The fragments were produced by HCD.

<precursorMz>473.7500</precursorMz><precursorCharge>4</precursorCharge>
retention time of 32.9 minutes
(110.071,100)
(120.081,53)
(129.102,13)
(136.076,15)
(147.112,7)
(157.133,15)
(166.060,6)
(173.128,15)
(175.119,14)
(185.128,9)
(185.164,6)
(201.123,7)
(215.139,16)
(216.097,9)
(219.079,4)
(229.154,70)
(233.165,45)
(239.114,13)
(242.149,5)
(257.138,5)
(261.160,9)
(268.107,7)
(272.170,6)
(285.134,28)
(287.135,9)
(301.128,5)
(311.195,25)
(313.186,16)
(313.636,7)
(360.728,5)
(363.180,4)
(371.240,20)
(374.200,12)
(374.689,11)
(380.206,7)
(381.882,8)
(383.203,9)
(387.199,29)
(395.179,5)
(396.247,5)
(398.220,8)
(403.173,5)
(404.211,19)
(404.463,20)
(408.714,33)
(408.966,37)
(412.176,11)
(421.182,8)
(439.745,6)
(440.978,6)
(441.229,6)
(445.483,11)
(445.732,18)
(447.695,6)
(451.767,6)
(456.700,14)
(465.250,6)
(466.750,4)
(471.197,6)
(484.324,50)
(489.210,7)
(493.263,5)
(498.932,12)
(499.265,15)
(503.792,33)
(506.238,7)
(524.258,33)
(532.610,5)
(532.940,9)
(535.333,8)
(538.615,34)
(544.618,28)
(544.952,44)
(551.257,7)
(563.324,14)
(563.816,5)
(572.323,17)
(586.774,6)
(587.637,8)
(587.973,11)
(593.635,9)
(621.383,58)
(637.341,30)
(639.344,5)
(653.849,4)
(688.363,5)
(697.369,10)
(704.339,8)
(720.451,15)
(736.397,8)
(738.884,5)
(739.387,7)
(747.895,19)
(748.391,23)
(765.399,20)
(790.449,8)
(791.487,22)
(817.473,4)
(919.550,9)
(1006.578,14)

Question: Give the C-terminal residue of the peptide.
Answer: V, that is, valine.

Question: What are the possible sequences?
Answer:
1. LFHTSYHSQAVHIRPV, probability 90%

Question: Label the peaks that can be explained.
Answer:
m/z 110.071: Imm-H
m/z 621.383: y5+
m/z 120.081: Imm-F
m/z 484.324: y4+
m/z 233.165: a2+
m/z 544.952: y14+++ isotope
m/z 408.966: y14++++ isotope
m/z 408.714: y14++++
m/z 503.792: y9++
m/z 285.134: int(FH)
m/z 544.618: y14+++
m/z 311.195: y5++
m/z 748.391: y13++ isotope
m/z 791.487: y7+
m/z 371.240: y3+
m/z 747.895: y13++
m/z 445.732: y15++++ isotope
m/z 572.323: y10++
m/z 215.139: y2+
m/z 720.451: y6+
m/z 499.265: b4+
m/z 136.076: Imm-Y
m/z 1006.578: y9+
m/z 239.114: int(HT)
m/z 498.932: y13+++
m/z 445.483: y15++++
m/z 697.369: y12++
m/z 287.135: int(SQA)
m/z 261.160: b2+
m/z 919.550: y8+
m/z 216.097: int(SQ)
m/z 593.635: y15+++
m/z 381.882: y10+++
m/z 398.220: b3+
m/z 489.210: int(HTSY)
m/z 739.387: y13-NH3++
m/z 380.206: b3-H2O+
m/z 551.257: b9++
m/z 465.250: y12+++
m/z 586.774: b10++
m/z 451.767: y8-NH3++
m/z 257.138: int(FH-CO)
m/z 688.363: y12-H2O++
m/z 738.884: y13-H2O++
m/z 396.247: y7++
m/z 301.128: int(YH)
m/z 360.728: y6++
m/z 653.849: y11++